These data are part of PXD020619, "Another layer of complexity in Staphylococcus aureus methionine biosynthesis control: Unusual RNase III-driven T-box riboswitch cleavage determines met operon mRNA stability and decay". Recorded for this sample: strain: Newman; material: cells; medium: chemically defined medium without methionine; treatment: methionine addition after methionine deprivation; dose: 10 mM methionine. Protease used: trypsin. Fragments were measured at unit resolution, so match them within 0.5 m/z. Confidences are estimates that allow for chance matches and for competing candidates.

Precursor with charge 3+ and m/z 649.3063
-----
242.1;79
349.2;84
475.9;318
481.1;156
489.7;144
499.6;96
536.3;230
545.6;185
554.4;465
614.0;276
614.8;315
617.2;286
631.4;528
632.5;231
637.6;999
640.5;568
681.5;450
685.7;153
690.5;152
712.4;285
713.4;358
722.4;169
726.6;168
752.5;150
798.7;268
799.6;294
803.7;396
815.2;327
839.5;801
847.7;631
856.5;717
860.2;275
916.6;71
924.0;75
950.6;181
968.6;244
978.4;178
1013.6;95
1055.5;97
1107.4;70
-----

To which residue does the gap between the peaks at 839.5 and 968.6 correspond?
The peaks are 129.1 apart, matching glutamate (E) with residue mass 129.0.

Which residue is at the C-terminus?
That is lysine (K).

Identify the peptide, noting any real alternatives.
1) SFIEHSNYESASYLYK[+8.0142] - 0.99

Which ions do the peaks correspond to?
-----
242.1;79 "?"
349.2;84 "?"
475.9;318 "?"
481.1;156 "?"
489.7;144 "b8++"
499.6;96 "?"
536.3;230 "?"
545.6;185 "?"
554.4;465 "b9++"
614.0;276 "?"
614.8;315 "?"
617.2;286 "?"
631.4;528 "?"
632.5;231 "?"
637.6;999 "?"
640.5;568 "?"
681.5;450 "y5"
685.7;153 "?"
690.5;152 "?"
712.4;285 "?"
713.4;358 "?"
722.4;169 "?"
726.6;168 "?"
752.5;150 "y6"
798.7;268 "?"
799.6;294 "?"
803.7;396 "?"
815.2;327 "b14++"
839.5;801 "y7"
847.7;631 "?"
856.5;717 "y14++"
860.2;275 "?"
916.6;71 "?"
924.0;75 "?"
950.6;181 "?"
968.6;244 "y8"
978.4;178 "b8"
1013.6;95 "?"
1055.5;97 "?"
1107.4;70 "b9"
-----

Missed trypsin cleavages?
No site was missed.

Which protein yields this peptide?
GCN5-related N-acetyltransferase (NWMN_2157, A0A0H3K9Y0), residues 14 to 29.

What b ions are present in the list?
b8, b9 and b14.